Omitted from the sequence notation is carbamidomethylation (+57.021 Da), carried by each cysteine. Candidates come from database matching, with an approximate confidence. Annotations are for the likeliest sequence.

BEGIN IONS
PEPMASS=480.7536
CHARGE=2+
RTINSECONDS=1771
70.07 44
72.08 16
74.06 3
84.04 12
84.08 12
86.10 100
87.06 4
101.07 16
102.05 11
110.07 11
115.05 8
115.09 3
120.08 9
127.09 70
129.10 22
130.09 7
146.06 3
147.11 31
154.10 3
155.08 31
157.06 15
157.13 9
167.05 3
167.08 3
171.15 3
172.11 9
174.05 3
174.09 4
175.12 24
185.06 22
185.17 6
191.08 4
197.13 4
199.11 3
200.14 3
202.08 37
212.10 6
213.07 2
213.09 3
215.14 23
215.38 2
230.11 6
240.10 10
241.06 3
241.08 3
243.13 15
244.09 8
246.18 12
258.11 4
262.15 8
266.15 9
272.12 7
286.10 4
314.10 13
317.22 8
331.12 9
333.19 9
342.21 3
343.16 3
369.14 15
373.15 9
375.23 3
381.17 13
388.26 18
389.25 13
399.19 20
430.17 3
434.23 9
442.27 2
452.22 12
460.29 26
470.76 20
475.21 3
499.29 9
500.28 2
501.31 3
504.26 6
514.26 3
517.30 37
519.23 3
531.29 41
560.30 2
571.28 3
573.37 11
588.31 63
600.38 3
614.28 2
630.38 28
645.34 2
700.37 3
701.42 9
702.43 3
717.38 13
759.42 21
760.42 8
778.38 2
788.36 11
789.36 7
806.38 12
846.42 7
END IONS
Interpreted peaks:
147.11,y1 +K
246.18,y2 +V
317.22,y3 +A
388.26,y4 +A
517.30,y5 +E
630.38,y6 +L
759.42,y7 +E
202.08,b2 +SN
331.12,b3 +E
129.10,y1-H2O
130.09,y1-NH3
499.29,y5-H2O
185.06,b2-NH3
314.10,b3-NH3
174.09,a2
272.12,EAA internal
72.08,imm V
84.04,imm E-H2O
84.08,imm K-NH3
86.10,imm L/I
87.06,imm N
102.05,imm E
Possible sequences: {"SNELEAAVK": "99%"}
Formula: C40H69N11O16 | Calculated mass: 959.4924 Da | Matched intensity: 36% | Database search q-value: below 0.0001 | Precursor neutral mass: 959.493 Da

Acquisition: The sample derives from Nasonia vitripennis. Protein cleavage by trypsin. Spectra from Q Exactive HF.